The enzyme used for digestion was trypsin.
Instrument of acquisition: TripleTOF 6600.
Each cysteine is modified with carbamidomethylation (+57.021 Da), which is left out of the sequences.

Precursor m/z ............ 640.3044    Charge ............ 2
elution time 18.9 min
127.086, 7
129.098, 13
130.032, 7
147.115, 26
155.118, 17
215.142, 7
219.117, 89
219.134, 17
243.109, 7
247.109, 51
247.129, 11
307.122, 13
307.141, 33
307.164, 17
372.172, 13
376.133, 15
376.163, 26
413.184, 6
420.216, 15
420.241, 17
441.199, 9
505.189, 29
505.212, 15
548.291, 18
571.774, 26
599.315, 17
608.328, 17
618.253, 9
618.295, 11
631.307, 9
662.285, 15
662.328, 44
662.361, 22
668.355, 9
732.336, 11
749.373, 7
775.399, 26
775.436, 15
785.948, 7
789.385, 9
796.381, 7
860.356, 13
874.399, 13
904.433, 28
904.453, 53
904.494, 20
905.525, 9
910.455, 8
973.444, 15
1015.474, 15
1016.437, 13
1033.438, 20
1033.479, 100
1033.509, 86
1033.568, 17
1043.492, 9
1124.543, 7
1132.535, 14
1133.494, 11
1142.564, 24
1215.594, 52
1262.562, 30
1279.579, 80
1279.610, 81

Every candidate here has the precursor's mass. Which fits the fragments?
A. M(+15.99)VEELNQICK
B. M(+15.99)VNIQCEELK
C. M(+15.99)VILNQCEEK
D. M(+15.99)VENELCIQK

M(+15.99)VEELNQICK (A).

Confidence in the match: 0.99
Interpreted peaks: 219.12 is a2+, 1033.51 is y8+, 904.45 is y7+, 247.11 is b2+, 662.33 is y5+, 307.14 is y2+, 505.19 is b4+, 775.40 is y6+, 147.12 is y1+, 548.29 is y4+, 1015.47 is y8-H2O+, 732.34 is b6+, 1133.49 is b9+, 631.31 is p-H2O++, 441.20 is b4-CH4SO+, 796.38 is b7-CH4SO+